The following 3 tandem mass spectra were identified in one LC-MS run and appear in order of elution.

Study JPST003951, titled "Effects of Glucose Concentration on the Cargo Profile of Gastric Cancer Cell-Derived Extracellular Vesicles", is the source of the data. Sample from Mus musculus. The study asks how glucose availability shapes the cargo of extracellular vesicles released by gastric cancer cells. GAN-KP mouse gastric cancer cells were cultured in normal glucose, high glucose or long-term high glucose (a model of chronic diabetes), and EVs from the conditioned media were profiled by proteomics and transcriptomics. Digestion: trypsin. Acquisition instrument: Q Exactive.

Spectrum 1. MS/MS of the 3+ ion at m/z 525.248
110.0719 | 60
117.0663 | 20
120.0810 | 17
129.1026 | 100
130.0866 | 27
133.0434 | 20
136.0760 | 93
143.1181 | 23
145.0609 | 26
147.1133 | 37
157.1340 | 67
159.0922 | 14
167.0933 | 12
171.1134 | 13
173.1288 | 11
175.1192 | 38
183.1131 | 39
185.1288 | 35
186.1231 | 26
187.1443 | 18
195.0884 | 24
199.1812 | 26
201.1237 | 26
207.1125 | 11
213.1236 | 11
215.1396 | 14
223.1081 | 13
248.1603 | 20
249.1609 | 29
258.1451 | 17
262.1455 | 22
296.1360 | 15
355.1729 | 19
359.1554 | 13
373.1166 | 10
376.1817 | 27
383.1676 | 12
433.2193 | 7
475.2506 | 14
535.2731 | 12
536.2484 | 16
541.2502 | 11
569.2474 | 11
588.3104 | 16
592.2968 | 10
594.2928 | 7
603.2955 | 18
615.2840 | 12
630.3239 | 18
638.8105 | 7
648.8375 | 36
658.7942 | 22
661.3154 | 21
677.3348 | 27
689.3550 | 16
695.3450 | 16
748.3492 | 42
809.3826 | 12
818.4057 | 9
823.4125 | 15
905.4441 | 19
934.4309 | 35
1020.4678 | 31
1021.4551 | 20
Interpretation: SGLSTGHWSGEVNDK
Confidence: near certain
Close rivals: nothing close
Matched intensity: 36%; Bond coverage: 10 of 14; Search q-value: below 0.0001; Taxon: Mus musculus; Observed mass: 1572.722 Da
Peak identities: y1 at 147.11, y3 at 376.18, y4 at 475.25, y6 at 661.32, y7 at 748.35, y8 at 934.43, y9^2 at 536.25, y11^2 at 615.28, y12^2 at 658.79, b2 at 145.06, b3 at 258.15, y1-H2O at 129.10, y1-NH3 at 130.09, y3-NH3 at 359.16, a2 at 117.07, internal TGH at 296.14, internal STGH at 383.17, imm. H at 110.07, imm. W at 159.09

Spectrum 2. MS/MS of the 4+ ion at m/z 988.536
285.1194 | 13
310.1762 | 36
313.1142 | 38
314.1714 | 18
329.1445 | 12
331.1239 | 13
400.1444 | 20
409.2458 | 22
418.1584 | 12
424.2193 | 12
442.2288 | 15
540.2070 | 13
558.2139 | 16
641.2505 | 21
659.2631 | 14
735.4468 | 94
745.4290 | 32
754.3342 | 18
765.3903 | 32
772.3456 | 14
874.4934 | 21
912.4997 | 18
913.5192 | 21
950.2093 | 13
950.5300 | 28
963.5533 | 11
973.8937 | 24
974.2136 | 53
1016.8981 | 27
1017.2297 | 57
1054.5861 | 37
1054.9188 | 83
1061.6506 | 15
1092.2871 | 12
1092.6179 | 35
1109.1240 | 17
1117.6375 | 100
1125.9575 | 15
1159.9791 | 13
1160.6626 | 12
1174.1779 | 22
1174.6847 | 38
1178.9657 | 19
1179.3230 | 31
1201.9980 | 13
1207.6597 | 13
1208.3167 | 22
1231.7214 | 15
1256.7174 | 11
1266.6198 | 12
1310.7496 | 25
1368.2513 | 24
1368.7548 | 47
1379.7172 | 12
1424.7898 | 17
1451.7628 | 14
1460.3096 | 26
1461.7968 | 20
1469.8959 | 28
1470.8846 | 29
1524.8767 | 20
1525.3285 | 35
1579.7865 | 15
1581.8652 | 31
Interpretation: DGSASGTTLLEALDC(cam)ILPPTRPTDKPLRLPLQDVYK
Confidence: very likely
Close rivals: nothing close
Matched intensity: 62%; Bond coverage: 15 of 35; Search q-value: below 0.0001; Taxon: Mus musculus; Observed mass: 3950.115 Da
Peak identities: y2 at 310.18, y3 at 409.25, y12 at 1469.90, y12^2 at 735.45, y19^2 at 1117.64, y19^3 at 745.43, y20^2 at 1174.18, y22^2 at 1310.75, y23^2 at 1368.25, y23^3 at 912.50, y24^2 at 1424.79, y24^3 at 950.21, y25^2 at 1460.31, y26^3 at 1016.90, y27^3 at 1054.59, y28^3 at 1092.29, y29^3 at 1125.96, y32^3 at 1207.66, b4 at 331.12, b5 at 418.16, y19-NH3^2 at 1109.12, b4-H2O at 313.11, b5-H2O at 400.14, b7-H2O at 558.21, b8-H2O at 659.26, b9-H2O at 772.35, internal LEA at 314.17, internal PTDK at 442.23, y26^3 isotope at 1017.23, y27^3 isotope at 1054.92, y28^3 isotope at 1092.62, y20^2 isotope at 1174.68, y23^2 isotope at 1368.75

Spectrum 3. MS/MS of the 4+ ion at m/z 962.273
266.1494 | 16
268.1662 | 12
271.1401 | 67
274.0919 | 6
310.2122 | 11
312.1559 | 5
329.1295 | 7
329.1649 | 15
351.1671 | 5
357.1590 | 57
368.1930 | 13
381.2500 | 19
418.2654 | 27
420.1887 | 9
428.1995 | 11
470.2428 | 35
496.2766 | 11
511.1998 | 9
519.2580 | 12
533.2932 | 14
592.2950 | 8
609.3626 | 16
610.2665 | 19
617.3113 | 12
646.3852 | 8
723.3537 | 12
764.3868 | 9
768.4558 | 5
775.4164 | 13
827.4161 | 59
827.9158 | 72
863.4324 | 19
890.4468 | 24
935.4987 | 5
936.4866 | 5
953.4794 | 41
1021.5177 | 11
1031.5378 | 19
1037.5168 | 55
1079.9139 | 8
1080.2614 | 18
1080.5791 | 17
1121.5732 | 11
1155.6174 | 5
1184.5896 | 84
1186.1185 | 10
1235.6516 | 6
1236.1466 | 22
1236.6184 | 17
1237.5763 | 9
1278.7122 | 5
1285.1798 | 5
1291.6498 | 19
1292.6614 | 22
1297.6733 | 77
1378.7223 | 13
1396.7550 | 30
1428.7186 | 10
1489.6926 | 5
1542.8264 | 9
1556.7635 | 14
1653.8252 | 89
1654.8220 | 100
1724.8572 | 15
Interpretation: LPVALDPGSKISVVVETVYTHVLHPYPTQITQSEK
Confidence: very likely
Close rivals: nothing close
Matched intensity: 13%; Bond coverage: 12 of 34; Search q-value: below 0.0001; Taxon: Mus musculus; Observed mass: 3845.063 Da
Peak identities: y5 at 592.30, y9 at 1031.54, y11 at 1291.65, y12 at 1428.72, y17^2 at 1021.52, y19^2 at 1121.57, y20^2 at 1186.12, y21^2 at 1235.65, y22^2 at 1285.18, y29^3 at 1079.91, b3 at 310.21, b4 at 381.25, b6 at 609.36, y11 isotope at 1292.66